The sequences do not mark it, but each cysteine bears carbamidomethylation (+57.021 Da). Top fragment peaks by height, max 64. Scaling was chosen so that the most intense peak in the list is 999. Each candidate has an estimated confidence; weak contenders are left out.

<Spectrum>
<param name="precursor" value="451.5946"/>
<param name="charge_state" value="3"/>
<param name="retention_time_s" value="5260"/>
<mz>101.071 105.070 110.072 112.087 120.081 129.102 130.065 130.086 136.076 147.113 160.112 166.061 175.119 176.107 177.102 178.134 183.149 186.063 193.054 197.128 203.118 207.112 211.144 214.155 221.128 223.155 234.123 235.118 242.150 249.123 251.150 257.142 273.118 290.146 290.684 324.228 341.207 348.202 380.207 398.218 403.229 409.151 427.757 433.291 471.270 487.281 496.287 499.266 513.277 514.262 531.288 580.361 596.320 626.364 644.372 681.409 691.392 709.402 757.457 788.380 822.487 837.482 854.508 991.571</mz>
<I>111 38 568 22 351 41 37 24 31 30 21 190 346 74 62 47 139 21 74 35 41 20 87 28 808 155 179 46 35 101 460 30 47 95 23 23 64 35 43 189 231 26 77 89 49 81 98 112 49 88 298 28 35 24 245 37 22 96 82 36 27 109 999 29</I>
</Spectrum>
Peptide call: TFLHPIIQIDR
Confidence: 99%
Monoisotopic mass: 1351.7612 Da
Error: +0.6 ppm
Explained intensity: 84%
Bond coverage: 10 of 10
Protein: Thyroxine-binding globulin (SERPINA7, P05543)
Protein's organism: Homo sapiens
Explained peaks: 175.12 y1 | 290.15 y2 | 403.23 y3 | 531.29 y4 | 644.37 y5 | 757.46 y6 | 854.51 y7 | 427.76 y7++ | 991.57 y8 | 496.29 y8++ | 626.36 y10++ | 249.12 b2 | 499.27 b4 | 596.32 b5 | 709.40 b6 | 822.49 b7 | 273.12 y2-NH3 | 513.28 y4-H2O | 514.26 y4-NH3 | 257.14 y4-H2O++ | 837.48 y7-NH3 | 487.28 y8-H2O++ | 691.39 b6-H2O | 221.13 a2 | 471.27 a4 | 681.41 a6 | 183.15 int PI-CO | 211.14 int PI | 214.16 int IQ-CO | 223.16 int LH-CO | 235.12 int HP | 242.15 int IQ | 251.15 int LH | 324.23 int PII | 348.20 int LHP | 398.22 int FLH | 101.07 imm Q | 110.07 imm H | 112.09 imm R-NH3 | 120.08 imm F

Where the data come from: In terms of species, the sample is from Homo sapiens. MS2 fragmentation method: HCD.